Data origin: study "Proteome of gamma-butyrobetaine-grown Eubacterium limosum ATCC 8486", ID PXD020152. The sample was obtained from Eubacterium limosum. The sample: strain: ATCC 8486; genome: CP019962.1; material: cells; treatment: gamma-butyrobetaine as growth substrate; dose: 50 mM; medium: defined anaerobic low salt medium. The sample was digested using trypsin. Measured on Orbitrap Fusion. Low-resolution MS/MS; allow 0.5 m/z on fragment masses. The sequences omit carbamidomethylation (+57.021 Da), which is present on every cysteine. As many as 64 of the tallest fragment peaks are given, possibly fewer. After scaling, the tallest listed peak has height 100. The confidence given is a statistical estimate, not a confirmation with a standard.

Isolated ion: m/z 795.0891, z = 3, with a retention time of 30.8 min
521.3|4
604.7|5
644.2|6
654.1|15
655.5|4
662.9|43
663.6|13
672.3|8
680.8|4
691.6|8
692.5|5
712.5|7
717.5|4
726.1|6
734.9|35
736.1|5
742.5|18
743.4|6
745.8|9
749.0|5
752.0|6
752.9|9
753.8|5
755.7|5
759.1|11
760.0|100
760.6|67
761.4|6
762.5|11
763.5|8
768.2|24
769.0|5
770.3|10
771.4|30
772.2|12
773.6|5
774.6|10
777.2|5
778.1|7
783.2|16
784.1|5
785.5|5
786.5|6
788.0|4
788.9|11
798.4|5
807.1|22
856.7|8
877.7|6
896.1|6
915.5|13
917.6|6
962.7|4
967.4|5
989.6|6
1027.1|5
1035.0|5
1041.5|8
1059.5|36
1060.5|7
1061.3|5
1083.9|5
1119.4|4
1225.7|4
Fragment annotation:
717.5,y7
915.5,y9 +PT
1059.5,y11 +GS
807.1,y16²⁺
856.7,y17²⁺ +V
1035.0,y20²⁺ +PFL
672.3,b6
771.4,b7 +V
1225.7,b11
662.9,b12²⁺ +V
734.9,b14²⁺ +GS
783.2,b15²⁺ +P
774.6,b15-H2O²⁺
772.2,b7 M+1
1060.5,y11 M+1
Potential peptides:
1) KGEPFLVPNDQVGSPTSAVELAK (99%)
Monoisotopic mass: 2382.2431 Da | Error: +1.0 ppm | Source protein: dTDP-4-dehydrorhamnose reductase (B2M23_08355, A0AAC9QTT4) | Protein positions: 172-194 | Species: Eubacterium limosum | Measured neutral mass: 2382.245 Da